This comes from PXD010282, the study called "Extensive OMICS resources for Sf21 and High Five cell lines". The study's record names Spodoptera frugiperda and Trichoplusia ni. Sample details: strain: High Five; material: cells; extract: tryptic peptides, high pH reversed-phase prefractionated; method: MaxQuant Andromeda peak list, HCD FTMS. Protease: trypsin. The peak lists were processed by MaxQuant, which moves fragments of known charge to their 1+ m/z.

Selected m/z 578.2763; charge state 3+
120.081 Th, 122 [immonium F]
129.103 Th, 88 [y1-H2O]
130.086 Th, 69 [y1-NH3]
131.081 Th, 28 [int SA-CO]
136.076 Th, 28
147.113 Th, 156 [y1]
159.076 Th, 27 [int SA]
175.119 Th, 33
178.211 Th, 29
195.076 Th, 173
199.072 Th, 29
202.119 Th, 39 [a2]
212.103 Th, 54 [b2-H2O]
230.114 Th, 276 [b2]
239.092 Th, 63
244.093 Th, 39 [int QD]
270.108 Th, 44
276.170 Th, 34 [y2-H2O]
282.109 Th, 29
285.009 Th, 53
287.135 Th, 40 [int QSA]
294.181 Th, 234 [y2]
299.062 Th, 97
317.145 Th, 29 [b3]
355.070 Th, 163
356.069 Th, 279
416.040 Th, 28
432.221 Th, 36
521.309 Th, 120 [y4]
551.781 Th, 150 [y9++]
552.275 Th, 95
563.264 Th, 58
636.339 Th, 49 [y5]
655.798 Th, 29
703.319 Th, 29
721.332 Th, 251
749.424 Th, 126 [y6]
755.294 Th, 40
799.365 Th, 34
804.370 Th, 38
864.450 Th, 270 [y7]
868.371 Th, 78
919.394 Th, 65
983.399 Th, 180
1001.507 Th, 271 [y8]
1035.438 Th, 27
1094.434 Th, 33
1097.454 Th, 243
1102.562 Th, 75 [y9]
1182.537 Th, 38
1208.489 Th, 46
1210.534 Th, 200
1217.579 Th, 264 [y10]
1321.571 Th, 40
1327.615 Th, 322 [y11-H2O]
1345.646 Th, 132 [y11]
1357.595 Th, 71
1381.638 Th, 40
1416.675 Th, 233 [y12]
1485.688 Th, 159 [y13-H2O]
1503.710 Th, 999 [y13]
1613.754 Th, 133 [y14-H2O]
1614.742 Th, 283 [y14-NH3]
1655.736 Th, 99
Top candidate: TQSAQDTHDLDNLFK
Confidence: 99%
Elemental formula: C73H113N21O28
Monoisotopic mass: 1731.8064 Da
Mass error: +0.4 ppm
Share of listed intensity explained: 63%
Bonds covered: 12 of 14
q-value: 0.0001
Protein: Secernin-3 (LOC113495543, A0A7E5VP53)
Precursor neutral mass: 1731.807 Da
Order not shown by the fragments: T1-Q2, N12-L13